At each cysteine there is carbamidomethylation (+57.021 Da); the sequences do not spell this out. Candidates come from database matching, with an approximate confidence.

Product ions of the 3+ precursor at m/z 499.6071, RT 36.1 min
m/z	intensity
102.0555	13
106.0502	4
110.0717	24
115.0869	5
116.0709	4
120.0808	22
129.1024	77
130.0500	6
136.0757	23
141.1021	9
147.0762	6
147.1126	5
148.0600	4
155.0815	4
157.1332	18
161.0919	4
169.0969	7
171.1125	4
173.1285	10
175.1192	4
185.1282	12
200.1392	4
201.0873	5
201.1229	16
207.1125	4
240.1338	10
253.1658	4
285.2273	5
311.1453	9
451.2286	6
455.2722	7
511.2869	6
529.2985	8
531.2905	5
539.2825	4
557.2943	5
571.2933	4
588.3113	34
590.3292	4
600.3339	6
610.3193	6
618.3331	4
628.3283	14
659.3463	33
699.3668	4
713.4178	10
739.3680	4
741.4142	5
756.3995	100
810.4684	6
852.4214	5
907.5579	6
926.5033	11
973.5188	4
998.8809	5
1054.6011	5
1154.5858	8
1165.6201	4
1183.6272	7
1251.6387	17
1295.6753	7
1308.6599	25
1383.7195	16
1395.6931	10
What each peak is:
| m/z | ion |
|---|---|
| 148.0600 | y_1 +E |
| 531.2905 | y_4 +NIR |
| 588.3113 | y_5 +G |
| 659.3463 | y_6 +A |
| 756.3995 | y_7 +P |
| 926.5033 | y_9 +GI |
| 1054.6011 | y_10 +K |
| 1383.7195 | y_13 +AEE |
| 185.1282 | b_2 +LA |
| 628.3283 | b_6 |
| 741.4142 | b_7 +I |
| 130.0500 | y_1-H2O |
| 739.3680 | y_7-NH3 |
| 1165.6201 | y_11-H2O |
| 610.3193 | b_6-H2O |
| 157.1332 | a_2 |
| 600.3339 | a_6 |
| 713.4178 | a_7 |
| 141.1021 | internal PA-CO |
| 169.0969 | internal PA |
| 171.1125 | internal GI |
| 201.0873 | internal AE |
| 102.0555 | imm(E) |
Hits:
  LAEEKGIPAGNIRE | 99%
Molecular formula: C64H109N19O22
Precursor mass error: +0.0 ppm
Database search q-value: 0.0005
Protein match: Odorant-binding protein 1a (Obp1a, Q9D3H2)
Stretches of unproven order: N11-R13

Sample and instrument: Origin (species): Mus musculus. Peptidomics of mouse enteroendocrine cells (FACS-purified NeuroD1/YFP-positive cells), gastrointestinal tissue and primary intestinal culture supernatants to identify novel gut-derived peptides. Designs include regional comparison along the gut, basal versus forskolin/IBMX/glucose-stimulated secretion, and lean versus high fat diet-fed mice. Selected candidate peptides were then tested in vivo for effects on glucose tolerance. The samples were not digested with a protease. The instrument was Q Exactive.